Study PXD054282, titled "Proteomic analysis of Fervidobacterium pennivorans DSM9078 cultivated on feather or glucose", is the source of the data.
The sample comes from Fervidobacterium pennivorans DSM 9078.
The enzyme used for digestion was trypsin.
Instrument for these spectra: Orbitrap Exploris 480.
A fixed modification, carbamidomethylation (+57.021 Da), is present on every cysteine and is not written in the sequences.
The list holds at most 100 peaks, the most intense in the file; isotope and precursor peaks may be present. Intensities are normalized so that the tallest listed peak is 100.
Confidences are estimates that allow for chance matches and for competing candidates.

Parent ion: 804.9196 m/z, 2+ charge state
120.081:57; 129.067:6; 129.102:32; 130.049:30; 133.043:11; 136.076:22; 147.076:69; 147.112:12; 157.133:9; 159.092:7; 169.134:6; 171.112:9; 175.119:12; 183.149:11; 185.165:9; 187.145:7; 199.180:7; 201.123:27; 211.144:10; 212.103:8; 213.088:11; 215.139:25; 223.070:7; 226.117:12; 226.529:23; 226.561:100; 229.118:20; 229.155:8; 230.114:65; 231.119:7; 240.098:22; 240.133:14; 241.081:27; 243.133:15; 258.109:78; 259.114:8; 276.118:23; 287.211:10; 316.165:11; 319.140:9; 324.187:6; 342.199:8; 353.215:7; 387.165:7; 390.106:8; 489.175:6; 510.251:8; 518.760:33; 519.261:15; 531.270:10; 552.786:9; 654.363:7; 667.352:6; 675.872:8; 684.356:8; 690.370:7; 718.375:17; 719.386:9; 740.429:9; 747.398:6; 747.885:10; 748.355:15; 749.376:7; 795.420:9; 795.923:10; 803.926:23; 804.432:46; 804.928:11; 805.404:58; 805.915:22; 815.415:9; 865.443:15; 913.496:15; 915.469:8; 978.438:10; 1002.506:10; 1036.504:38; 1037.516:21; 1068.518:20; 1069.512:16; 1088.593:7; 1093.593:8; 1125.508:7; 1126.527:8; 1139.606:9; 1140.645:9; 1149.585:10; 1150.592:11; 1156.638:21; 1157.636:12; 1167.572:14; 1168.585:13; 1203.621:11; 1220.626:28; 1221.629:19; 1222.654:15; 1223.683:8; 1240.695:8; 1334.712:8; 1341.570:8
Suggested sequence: KM[+15.9949]IDTLFNGLAIEQ
Match probability: 98%
Molecular formula: C71H117N17O23S; Theoretical neutral mass: 1607.8229 Da; Precursor error: +1.1 ppm; Explained intensity: 32%; Bonds covered: 7 of 13; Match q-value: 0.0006; Protein: ABC-type dipeptide transport system, periplasmic component (Ferpe_1837, H9UEE5); Peptide ends: one end was not made by the enzyme; Order not fixed by the main ion series: K1-L6, N8-G9
Marked peaks: 147.08 (y1) | 276.12 (y2) | 718.38 (b6) | 865.44 (b7) | 1036.50 (b9) | 518.76 (b9++) | 1149.59 (b10) | 1220.63 (b11) | 667.35 (b12++) | 129.07 (y1-H2O) | 130.05 (y1-NH3) | 258.11 (y2-H2O) | 510.25 (b9-NH3++) | 1203.62 (b11-NH3) | 795.92 (parent-H2O++) | 319.14 (internal FNG) | 120.08 (imm F) | 259.11 (y2-H2O iso1) | 519.26 (b9++ iso1) | 1037.52 (b9 iso1) | 1150.59 (b10 iso1) | 1221.63 (b11 iso1)